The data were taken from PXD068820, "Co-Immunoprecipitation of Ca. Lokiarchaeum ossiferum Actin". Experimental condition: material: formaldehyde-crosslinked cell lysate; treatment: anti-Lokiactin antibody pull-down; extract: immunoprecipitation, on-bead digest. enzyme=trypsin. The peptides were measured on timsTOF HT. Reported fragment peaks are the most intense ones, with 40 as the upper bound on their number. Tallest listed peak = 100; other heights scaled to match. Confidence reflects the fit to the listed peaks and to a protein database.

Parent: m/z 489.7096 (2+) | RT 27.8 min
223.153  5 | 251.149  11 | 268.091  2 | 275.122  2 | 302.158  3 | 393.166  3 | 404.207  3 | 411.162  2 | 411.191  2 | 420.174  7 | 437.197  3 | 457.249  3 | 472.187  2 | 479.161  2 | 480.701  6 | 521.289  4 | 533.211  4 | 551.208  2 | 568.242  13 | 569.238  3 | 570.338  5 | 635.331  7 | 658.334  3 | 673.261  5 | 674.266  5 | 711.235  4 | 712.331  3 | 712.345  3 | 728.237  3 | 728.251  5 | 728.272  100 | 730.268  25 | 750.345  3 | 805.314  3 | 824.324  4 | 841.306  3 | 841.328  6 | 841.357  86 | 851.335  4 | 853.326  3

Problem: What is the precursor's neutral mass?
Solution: 977.405 Da = 2 × (m/z − 1.00728).

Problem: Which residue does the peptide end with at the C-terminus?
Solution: Arginine (R).

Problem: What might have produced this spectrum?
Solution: HLC[Carbamidomethyl]MMMR (confidence 99%)

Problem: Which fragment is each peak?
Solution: {"y3 +MMR": 437.20, "y4 +M": 568.24, "y5 +C[Carbamidomethyl]": 728.27, "y6 +L": 841.36, "b2 +HL": 251.15, "b5 +C[Carbamidomethyl]MM": 673.26, "y3-NH3": 420.17, "y4-NH3": 551.21, "y5-NH3": 711.24, "y6-NH3": 824.32, "b3-H2O": 393.17, "a2": 223.15, "parent-H2O^2+": 480.70}

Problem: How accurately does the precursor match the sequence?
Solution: The computed m/z is 489.7107; the error is therefore -2.2 ppm.

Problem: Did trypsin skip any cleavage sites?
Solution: None present.